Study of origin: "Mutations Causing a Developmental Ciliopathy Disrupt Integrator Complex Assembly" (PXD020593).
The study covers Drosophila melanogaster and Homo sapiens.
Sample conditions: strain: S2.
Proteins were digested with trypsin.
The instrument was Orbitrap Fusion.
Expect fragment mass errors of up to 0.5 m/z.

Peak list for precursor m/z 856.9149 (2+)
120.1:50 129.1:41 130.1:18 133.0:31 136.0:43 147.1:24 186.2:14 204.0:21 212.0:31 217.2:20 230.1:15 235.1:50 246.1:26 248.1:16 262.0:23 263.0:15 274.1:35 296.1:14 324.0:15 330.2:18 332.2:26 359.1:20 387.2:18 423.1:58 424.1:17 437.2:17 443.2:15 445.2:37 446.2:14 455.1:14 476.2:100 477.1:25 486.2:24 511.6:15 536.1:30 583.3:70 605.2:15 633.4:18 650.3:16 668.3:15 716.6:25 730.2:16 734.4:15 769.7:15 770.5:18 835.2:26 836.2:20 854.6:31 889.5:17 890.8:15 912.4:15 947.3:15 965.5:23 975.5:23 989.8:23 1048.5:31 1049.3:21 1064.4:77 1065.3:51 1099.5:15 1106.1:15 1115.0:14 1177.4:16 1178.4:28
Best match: VYC[Carbamidomethyl]LITQTEEPMTK, 99%
Chemical formula: C74H121N17O25S2; Cleavages seen: 9 of 13; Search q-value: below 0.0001; Neutral mass: 1711.815 Da
Ion assignments: 129.1 [y1-H2O], 136.0 [imm(Y)], 147.1 [y1], 230.1 [y2-H2O], 235.1 [a2], 248.1 [y2], 423.1 [b3], 424.1 [b3 iso1], 476.2 [y4], 477.1 [y4 iso1], 536.1 [b4], 605.2 [y5], 734.4 [y6], 835.2 [y7], 1064.4 [y9], 1065.3 [y9 iso1], 1177.4 [y10]